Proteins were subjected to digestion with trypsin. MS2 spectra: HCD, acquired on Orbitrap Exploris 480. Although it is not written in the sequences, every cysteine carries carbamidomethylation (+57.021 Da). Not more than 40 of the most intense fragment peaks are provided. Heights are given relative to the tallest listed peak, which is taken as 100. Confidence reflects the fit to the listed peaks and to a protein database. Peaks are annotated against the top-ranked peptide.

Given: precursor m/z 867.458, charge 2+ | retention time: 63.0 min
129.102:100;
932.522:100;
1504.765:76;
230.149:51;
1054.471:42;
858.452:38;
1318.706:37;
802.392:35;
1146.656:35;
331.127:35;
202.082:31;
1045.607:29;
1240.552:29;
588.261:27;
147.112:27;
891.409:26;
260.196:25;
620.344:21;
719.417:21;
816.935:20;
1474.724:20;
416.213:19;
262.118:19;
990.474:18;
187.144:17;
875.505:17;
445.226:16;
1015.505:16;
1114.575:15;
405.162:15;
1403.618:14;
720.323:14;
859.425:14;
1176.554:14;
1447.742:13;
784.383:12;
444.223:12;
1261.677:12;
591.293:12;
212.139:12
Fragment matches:
m/z 147.112: y1
m/z 260.196: y2
m/z 620.344: y5
m/z 719.417: y6
m/z 875.505: y8
m/z 932.522: y9
m/z 1045.607: y10
m/z 1146.656: y11
m/z 1261.677: y12
m/z 1318.706: y13
m/z 1447.742: y14
m/z 1504.765: y15
m/z 816.935: y16²⁺
m/z 230.149: b2
m/z 416.213: b4
m/z 588.261: b6
m/z 802.392: b8
m/z 859.425: b9
m/z 1015.505: b11
m/z 1114.575: b12
m/z 1474.724: b15
m/z 129.102: y1-H2O
m/z 212.139: b2-H2O
m/z 784.383: b8-H2O
m/z 858.452: parent-H2O²⁺
Candidate: TKGEGDTIGGVVTCVIK
How sure: firm
Theoretical neutral mass: 1732.9029 Da
Matched intensity: 72%
Bond coverage: 13 of 16
Protein: Chorismate synthase (aroC, A0A6N2RBV6)
Location: 198-214
Neutral mass: 1732.901 Da